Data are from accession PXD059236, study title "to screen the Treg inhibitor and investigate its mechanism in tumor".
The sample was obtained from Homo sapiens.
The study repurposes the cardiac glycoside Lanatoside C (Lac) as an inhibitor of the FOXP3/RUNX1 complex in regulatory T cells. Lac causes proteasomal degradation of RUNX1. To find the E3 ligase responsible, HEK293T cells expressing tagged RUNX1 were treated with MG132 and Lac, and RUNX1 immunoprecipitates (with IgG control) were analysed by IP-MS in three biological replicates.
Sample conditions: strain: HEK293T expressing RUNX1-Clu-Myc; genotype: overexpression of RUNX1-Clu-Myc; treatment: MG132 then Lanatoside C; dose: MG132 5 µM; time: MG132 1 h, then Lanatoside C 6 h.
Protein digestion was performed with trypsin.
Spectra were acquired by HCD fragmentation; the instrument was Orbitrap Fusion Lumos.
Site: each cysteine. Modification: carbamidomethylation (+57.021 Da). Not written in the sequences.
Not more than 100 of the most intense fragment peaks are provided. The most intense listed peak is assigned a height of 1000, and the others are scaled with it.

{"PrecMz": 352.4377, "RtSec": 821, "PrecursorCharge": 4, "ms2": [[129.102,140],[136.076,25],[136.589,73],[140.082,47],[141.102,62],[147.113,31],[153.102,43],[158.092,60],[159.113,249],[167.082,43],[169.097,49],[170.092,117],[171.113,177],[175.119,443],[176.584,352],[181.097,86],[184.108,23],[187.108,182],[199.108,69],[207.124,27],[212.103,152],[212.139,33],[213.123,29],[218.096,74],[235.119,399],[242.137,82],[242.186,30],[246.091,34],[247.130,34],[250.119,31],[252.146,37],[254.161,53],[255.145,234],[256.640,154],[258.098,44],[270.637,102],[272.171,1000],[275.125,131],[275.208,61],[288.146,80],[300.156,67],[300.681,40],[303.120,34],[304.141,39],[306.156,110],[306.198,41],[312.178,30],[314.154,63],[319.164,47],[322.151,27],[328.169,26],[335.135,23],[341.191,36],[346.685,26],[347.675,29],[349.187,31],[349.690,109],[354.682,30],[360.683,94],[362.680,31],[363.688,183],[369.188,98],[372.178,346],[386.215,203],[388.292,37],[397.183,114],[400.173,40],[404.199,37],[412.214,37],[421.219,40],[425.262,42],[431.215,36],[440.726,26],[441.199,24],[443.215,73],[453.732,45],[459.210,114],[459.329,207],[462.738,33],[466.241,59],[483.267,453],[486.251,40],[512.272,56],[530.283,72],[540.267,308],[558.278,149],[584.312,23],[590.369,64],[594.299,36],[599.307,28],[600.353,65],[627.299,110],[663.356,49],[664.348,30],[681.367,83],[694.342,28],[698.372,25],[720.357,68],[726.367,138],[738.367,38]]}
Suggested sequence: VSPHHPAPTPNPR
Match confidence: 99%
Formula: C62H95N21O17; Calculated monoisotopic mass: 1405.7215 Da; Mass error: +0.2 ppm; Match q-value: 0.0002; Protein: Runt-related transcription factor 1 (RUNX1, Q01196); Organism: Homo sapiens; Measured neutral mass: 1405.722 Da; Order not shown by the fragments: V1-S2, P3-H4
Interpreted peaks:
136.589	y2++
158.092	y1-NH3
159.113	a2
169.097	b2-H2O
171.113	PT-CO internal
175.119	y1
181.097	PT-H2O internal
184.108	PN-CO internal
187.108	b2
199.108	PT internal
207.124	PH-CO internal
212.103	PN internal
235.119	PH internal
242.137	y4++
247.130	HH-CO internal
254.161	y2-H2O
255.145	y2-NH3
270.637	b5-H2O++
272.171	y2
275.125	HH internal
304.141	SPH-H2O internal
306.156	HPA internal
319.164	b6-H2O++
322.151	SPH internal
328.169	b6++
341.191	y6++
354.682	b7-H2O++
363.688	b7++
369.188	y3-NH3
372.178	PHH internal
386.215	y3
412.214	b8++
421.219	b4
443.215	HHPA internal
453.732	b9-H2O++
459.210	SPHH internal
462.738	b9++
466.241	y4-NH3
483.267	y4
530.283	a5
540.267	b5-H2O
558.278	b5
584.312	y5
663.356	y6-H2O
681.367	y6
698.372	a7
726.367	b7